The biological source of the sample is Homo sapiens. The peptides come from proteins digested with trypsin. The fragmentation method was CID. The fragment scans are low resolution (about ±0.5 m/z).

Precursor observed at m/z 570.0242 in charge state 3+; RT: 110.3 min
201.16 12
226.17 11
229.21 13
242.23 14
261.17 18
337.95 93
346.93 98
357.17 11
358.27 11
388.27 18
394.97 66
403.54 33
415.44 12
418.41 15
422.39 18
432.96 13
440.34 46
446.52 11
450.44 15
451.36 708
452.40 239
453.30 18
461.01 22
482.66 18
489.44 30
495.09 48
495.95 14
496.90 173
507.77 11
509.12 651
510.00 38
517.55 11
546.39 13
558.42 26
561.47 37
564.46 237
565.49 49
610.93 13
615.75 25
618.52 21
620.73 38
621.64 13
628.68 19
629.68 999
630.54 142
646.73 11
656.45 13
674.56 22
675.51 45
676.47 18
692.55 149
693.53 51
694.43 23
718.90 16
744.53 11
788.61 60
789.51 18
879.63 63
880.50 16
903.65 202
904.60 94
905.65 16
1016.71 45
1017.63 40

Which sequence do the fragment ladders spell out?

Precursor: m/z 570.0242; charge: 3+; neutral mass: 1707.051 Da.

From a start of water plus a proton (19.018), the y ions read from the C-terminal end:
y1 451.36: +432.34 = K(+304.21)
y2 564.46: +113.10 = L/I
y3 692.55: +128.09 = Q
From: last y ion; to: whole peptide (MH+); difference: 1015.51 = a stretch of undetermined residues

Reading the b ions from the N-terminus, with a proton (1.007) as the start:
b2 489.44: +488.43 = maybe A + L/I, or P + S, after taking off the terminal +304.21; order not shown
b3 618.52: +129.08 = E
b4 675.51: +56.99 = G
b5 788.61: +113.10 = L/I
b6 903.65: +115.04 = D
b7 1016.71: +113.06 = L/I
From the final b ion to the whole peptide (MH+ minus water): 673.34 = a stretch of undetermined residues

Putting the steps together: [488.43 Da]EGLDLQLK[TMTpro]. This is not a full sequence. I and L are not distinguished.

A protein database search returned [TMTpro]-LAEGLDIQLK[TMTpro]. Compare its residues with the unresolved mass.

[TMTpro]-LA accounts for the 488.43 gap (calc. 488.328).
Whole peptide: calculated 1707.043 Da, measured 1707.051.

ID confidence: 0.99
Fragment matches: {"346.93": "y3^2", "394.97": "b5^2", "403.54": "y4^2", "451.36": "y1", "461.01": "y5^2", "489.44": "b2", "509.12": "b7^2", "564.46": "y2", "565.49": "y2 isotope", "618.52": "b3", "629.68": "b9^2", "674.56": "y3-18", "675.51": "b4", "676.47": "b4 isotope", "692.55": "y3", "693.53": "y3 isotope", "788.61": "b5", "789.51": "b5 isotope", "903.65": "b6", "904.60": "b6 isotope", "1016.71": "b7"}